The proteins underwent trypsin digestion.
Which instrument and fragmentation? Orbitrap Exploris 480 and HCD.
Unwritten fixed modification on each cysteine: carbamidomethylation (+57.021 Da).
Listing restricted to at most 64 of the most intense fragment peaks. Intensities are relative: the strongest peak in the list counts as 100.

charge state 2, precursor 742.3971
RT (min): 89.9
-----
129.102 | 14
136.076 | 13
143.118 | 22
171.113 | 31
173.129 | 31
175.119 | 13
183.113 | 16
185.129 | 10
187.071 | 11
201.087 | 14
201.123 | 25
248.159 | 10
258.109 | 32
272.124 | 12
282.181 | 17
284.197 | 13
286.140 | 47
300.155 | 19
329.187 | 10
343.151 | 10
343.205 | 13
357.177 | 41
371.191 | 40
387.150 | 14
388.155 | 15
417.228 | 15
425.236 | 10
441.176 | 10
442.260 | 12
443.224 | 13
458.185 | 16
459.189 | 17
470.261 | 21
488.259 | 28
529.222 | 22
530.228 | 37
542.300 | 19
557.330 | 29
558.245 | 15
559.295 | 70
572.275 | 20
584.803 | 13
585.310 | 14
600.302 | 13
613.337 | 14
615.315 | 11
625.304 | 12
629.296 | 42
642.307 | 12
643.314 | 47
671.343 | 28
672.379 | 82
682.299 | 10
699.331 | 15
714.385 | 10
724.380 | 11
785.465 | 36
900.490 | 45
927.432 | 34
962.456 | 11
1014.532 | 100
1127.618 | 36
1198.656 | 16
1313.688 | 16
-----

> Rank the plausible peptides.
{"VADALNDIIAANQR": "secure, 99%"}

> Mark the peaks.
143.118 -> a(2) | 171.113 -> b(2) | 175.119 -> y(1) | 185.129 -> internal AL | 187.071 -> internal AD | 258.109 -> internal ADA | 286.140 -> b(3) | 300.155 -> internal DAL | 357.177 -> b(4) | 371.191 -> internal ADAL | 470.261 -> b(5) | 488.259 -> y(4) | 559.295 -> y(5) | 672.379 -> y(6) | 682.299 -> b(7)-NH3 | 699.331 -> b(7) | 785.465 -> y(7) | 900.490 -> y(8) | 1014.532 -> y(9) | 1127.618 -> y(10) | 1198.656 -> y(11) | 1313.688 -> y(12)

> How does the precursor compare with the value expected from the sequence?
The mass error is +0.4 ppm, as the calculated m/z is 742.3968.